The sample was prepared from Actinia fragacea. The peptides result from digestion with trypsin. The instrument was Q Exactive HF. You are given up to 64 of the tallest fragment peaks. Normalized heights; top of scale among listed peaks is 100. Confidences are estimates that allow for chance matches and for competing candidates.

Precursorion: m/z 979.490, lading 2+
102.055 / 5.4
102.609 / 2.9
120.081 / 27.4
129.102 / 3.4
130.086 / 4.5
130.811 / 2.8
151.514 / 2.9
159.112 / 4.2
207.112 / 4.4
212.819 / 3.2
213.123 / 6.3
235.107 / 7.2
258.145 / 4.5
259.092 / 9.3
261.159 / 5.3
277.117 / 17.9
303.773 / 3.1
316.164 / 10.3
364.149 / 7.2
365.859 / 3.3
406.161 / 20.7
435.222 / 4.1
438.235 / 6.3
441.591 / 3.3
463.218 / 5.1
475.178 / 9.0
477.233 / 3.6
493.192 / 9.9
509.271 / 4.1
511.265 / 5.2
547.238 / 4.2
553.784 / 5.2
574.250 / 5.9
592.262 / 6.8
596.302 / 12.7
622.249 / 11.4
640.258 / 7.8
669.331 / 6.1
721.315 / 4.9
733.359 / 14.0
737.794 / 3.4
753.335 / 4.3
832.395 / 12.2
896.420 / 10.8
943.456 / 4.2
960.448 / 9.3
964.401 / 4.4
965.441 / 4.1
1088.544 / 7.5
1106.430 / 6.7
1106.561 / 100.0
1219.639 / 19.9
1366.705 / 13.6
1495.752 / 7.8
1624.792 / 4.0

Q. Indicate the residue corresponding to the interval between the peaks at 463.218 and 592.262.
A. The gap equals 129.044 and corresponds to glutamate (E), which has a residue mass of 129.043.

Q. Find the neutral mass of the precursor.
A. Computed: 1956.965 Da. Method: (m/z − 1.00728) × 2.

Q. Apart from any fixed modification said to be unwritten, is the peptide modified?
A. No.

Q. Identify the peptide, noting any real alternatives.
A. VSFEEFLPIYHSAYQK
Confidence in the match: near certain

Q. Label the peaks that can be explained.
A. 102.06: imm E | 120.08: imm F | 129.10: y1-H2O | 130.09: y1-NH3 | 159.11: a2 | 207.11: int(SF-CO) | 235.11: int(SF) | 258.15: y2-NH3 | 259.09: int(EE) | 261.16: int(FL) | 277.12: int(FE) | 316.16: b3-H2O | 364.15: int(SFE) | 406.16: int(FEE) | 435.22: a4 | 438.24: y3 | 463.22: b4 | 493.19: int(SFEE) | 509.27: y4 | 511.27: int(PIYH) | 553.78: y9++ | 574.25: b5-H2O | 592.26: b5 | 596.30: y5 | 669.33: int(PIYHSA) | 721.32: b6-H2O | 733.36: y6 | 896.42: y7 | 1088.54: y9-H2O | 1106.56: y9 | 1219.64: y10 | 1366.71: y11 | 1495.75: y12 | 1624.79: y13

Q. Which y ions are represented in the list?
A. y3, y4, y5, y6, y7, y9, y10, y11, y12 and y13.